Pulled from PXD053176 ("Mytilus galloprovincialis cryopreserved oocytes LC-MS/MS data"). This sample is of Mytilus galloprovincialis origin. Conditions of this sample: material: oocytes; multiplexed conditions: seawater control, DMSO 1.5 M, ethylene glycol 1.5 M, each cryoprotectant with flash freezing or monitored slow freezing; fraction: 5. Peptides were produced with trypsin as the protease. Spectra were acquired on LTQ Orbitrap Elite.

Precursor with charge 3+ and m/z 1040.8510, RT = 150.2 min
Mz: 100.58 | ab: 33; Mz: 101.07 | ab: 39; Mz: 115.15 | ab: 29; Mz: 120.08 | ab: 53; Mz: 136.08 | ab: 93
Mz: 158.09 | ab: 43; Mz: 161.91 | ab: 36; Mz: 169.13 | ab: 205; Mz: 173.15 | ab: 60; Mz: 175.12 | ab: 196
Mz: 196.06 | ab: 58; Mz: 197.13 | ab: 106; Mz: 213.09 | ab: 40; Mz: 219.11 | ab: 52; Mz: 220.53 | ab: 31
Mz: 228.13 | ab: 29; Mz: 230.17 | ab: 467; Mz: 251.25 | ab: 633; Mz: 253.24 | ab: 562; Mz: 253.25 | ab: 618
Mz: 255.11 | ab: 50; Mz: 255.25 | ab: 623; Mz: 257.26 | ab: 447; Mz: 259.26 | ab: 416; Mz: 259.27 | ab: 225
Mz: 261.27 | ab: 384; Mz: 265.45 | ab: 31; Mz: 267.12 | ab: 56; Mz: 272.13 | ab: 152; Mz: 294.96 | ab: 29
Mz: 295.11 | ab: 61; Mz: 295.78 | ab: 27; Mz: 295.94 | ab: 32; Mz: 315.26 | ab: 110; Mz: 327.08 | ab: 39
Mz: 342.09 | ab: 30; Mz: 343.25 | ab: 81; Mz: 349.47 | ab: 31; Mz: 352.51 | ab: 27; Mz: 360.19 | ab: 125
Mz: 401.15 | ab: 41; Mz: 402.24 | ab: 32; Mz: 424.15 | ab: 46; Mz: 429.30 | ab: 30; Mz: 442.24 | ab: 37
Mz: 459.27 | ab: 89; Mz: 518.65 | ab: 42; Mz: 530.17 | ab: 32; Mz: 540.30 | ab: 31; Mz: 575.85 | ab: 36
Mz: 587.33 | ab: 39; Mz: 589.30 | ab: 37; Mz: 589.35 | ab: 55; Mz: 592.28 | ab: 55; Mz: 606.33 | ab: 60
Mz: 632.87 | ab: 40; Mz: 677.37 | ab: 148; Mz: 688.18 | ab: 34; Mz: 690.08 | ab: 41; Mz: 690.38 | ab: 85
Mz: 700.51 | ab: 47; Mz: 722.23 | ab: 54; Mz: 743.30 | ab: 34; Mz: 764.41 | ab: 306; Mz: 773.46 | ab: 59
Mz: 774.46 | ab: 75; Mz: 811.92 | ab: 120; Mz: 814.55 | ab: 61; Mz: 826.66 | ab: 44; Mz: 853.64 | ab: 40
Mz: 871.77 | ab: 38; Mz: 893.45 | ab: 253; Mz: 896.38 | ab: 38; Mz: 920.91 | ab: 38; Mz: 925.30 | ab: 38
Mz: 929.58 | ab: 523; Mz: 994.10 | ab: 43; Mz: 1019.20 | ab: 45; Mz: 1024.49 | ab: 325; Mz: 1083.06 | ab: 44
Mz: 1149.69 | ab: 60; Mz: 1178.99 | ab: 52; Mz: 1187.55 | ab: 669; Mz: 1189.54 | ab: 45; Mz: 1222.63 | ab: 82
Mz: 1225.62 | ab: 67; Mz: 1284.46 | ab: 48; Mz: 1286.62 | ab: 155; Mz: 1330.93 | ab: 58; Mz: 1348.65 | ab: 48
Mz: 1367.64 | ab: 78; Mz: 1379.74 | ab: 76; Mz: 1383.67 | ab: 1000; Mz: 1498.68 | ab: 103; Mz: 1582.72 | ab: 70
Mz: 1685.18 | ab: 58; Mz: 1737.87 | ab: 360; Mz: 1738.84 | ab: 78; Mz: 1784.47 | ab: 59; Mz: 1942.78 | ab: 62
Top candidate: (+229.16)-IK(+229.16)NDFTSDQDDPVYMESAFGLNR
Match probability: 0.99
Mods: a TMT 6/10/11-plex tag on the N-terminus and a TMT 6/10/11-plex tag on K2; Calculated monoisotopic mass: 3119.5276 Da; Mass error: +1.2 ppm; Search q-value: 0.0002; From protein: Uncharacterized protein (MGAL_10B045566, A0A8B6FZ61); Organism: Mytilus galloprovincialis; Precursor neutral mass: 3119.531 Da
Marked peaks: Imm-Q = 101.07 | Imm-F = 120.08 | Imm-Y = 136.08 | y1-17 = 158.09 | int(PV-28) = 169.13 | y1 = 175.12 | int(PV) = 197.13 | int(DP) = 213.09 | int(AF) = 219.11 | int(LN) = 228.13 | cleaved tag = 230.17 | int(YM-28) = 267.12 | y2-17 = 272.13 | int(YM) = 295.11 | a1 = 315.26 | b1 = 343.25 | int(PVY) = 360.19 | y3 = 402.24 | int(YME) = 424.15 | y4-17 = 442.24 | y4 = 459.27 | int(K(+229.16)ND) = 587.33 | y5-17 = 589.30 | b6^2 = 589.35 | y5 = 606.33 | b7^2 = 632.87 | y6 = 677.37 | b8^2 = 690.38 | b2 = 700.51 | y7 = 764.41 | b10^2 = 811.92 | b3 = 814.55 | y8 = 893.45 | b4 = 929.58 | y9 = 1024.49 | y10 = 1187.55 | y11 = 1286.62 | b8 = 1379.74 | y12 = 1383.67 | y13 = 1498.68 | b11 = 1737.87